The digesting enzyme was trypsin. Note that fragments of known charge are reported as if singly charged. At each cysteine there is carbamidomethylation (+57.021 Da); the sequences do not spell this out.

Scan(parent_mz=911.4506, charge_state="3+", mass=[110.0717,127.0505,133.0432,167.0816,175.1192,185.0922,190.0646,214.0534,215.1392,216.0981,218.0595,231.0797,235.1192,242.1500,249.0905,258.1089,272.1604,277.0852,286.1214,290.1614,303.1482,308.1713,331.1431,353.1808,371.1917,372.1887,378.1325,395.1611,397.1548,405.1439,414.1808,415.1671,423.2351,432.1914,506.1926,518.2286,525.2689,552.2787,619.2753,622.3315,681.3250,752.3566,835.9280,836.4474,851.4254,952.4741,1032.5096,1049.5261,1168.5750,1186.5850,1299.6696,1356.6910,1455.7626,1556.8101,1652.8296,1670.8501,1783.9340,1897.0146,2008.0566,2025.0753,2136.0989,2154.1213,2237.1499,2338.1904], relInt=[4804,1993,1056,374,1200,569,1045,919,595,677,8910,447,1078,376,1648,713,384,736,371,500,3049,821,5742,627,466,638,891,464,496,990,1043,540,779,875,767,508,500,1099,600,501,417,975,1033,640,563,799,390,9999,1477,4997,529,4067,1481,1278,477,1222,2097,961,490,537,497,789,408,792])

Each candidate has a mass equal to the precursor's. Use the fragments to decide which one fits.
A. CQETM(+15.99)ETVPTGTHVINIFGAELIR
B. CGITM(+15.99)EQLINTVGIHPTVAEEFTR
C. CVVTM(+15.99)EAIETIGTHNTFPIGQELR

Selected: B, CGITM(+15.99)EQLINTVGIHPTVAEEFTR.

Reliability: 0.99
Peaks accounted for: imm(H) (110.0717) | a1 (133.0432) | y1 (175.1192) | a2 (190.0646) | internal IT (215.1392) | internal NT (216.0981) | b2 (218.0595) | internal TM(+15.99)-H2O (231.0797) | internal HP (235.1192) | internal QL (242.1500) | internal TM(+15.99) (249.0905) | internal EQ (258.1089) | internal GIT (272.1604) | internal M(+15.99)E (277.0852) | a3 (303.1482) | internal GIH (308.1713) | b3 (331.1431) | internal EQL-H2O (353.1808) | internal EQL (371.1917) | internal NTVG (372.1887) | internal TM(+15.99)E (378.1325) | internal M(+15.99)EQ (405.1439) | b4-H2O (414.1808) | y3 (423.2351) | b4 (432.1914) | internal TM(+15.99)EQ (506.1926) | internal M(+15.99)EQL (518.2286) | y9²⁺ (525.2689) | y4 (552.2787) | y5 (681.3250) | y6 (752.3566) | y15²⁺ (835.9280) | y7 (851.4254) | y8 (952.4741) | y9-NH3 (1032.5096) | y9 (1049.5261) | y10-H2O (1168.5750) | y10 (1186.5850) | y11 (1299.6696) | y12 (1356.6910) | y13 (1455.7626) | y14 (1556.8101) | y15-H2O (1652.8296) | y15 (1670.8501) | y16 (1783.9340) | y17 (1897.0146) | y18-NH3 (2008.0566) | y18 (2025.0753) | y19-H2O (2136.0989) | y19 (2154.1213) | y20-CH4SO (2237.1499) | y21-CH4SO (2338.1904)